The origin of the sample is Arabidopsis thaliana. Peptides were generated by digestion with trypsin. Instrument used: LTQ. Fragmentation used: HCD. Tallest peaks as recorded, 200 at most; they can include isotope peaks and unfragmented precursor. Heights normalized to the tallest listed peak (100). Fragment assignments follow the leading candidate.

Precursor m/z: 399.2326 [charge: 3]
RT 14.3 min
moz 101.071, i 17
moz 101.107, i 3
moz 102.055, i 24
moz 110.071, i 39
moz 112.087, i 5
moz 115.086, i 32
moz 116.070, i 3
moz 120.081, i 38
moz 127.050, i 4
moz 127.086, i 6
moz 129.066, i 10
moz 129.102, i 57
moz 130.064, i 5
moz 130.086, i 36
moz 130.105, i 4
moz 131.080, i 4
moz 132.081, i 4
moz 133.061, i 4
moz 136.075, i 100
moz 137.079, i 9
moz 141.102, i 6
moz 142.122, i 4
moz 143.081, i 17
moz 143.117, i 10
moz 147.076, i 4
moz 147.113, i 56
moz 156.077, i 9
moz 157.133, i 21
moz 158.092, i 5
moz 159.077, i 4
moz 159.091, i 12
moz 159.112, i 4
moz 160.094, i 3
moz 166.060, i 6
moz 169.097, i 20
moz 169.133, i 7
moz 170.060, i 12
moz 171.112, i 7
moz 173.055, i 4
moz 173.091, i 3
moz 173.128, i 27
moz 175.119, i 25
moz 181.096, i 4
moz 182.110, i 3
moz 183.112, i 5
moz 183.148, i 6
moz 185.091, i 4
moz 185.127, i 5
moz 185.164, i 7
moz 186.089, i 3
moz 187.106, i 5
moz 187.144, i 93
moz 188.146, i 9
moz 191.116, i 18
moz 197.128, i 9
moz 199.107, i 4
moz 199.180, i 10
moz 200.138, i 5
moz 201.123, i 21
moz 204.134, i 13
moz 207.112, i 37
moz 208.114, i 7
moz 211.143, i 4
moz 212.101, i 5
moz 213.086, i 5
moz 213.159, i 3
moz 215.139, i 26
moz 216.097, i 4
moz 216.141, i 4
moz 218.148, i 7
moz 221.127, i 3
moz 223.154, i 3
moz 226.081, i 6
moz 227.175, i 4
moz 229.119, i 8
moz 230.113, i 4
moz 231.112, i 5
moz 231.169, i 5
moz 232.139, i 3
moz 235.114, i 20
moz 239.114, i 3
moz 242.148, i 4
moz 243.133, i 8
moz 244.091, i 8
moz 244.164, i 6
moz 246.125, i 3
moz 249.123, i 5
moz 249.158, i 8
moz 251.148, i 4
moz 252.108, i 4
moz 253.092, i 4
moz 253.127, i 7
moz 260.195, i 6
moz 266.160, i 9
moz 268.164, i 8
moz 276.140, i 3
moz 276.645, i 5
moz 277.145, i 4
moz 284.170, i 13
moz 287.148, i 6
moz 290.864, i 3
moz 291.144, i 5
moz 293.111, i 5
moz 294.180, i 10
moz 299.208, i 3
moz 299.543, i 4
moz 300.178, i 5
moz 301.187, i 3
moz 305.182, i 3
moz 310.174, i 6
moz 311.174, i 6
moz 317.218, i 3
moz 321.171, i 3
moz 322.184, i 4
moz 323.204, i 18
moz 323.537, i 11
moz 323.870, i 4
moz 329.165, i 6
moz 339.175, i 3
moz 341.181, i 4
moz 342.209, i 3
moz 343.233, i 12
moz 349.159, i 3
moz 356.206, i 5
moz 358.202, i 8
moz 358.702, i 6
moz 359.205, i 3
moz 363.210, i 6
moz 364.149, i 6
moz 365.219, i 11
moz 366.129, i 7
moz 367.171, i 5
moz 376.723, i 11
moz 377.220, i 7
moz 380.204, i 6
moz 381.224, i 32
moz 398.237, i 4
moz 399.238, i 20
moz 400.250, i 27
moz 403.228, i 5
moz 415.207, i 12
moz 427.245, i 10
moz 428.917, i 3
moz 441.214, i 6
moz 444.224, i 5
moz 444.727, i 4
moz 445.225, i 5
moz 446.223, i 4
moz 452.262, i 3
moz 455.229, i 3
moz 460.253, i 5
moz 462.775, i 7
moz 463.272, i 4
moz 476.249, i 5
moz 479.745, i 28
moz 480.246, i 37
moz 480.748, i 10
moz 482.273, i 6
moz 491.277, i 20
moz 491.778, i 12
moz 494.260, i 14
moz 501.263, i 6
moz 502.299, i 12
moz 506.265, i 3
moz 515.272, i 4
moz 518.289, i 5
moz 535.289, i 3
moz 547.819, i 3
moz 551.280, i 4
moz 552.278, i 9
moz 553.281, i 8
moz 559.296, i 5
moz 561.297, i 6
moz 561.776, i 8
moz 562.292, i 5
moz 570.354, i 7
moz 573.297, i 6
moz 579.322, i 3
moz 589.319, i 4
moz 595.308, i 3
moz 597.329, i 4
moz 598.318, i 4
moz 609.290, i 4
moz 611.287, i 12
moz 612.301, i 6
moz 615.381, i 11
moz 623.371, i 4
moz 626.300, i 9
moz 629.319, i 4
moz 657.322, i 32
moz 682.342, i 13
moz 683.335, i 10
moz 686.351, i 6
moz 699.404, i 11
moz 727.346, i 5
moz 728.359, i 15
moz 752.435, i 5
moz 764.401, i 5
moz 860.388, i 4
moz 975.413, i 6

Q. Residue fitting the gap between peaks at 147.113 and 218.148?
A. The separation is 71.035, consistent with alanine (A) at residue mass 71.037.

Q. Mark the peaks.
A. 147.113 y1 +K | 218.148 y2 +A | 403.228 y4 +NA | 502.299 y5 +V | 615.381 y6 +I | 752.435 y7 +H | 376.723 y7++ | 427.245 y8++ +T | 491.277 y10++ +GA | 547.819 y11++ +L | 215.139 b2 +TL | 129.102 y1-H2O | 130.086 y1-NH3 | 200.138 y2-H2O | 201.123 y2-NH3 | 482.273 y10-H2O++ | 197.128 b2-H2O | 187.144 a2 | 244.164 a3 | 212.101 GAT-H2O internal | 230.113 GAT internal | 242.148 LGA internal | 367.171 GATH internal | 398.237 IVNA internal | 101.107 imm. K | 110.071 imm. H | 130.105 y1-H2O M+1 | 188.146 a2 M+1 | 216.141 b2 M+1 | 491.778 y10++ M+1

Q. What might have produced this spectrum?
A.
1. TLGATHIVNAAK (0.99)

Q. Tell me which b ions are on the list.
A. b2.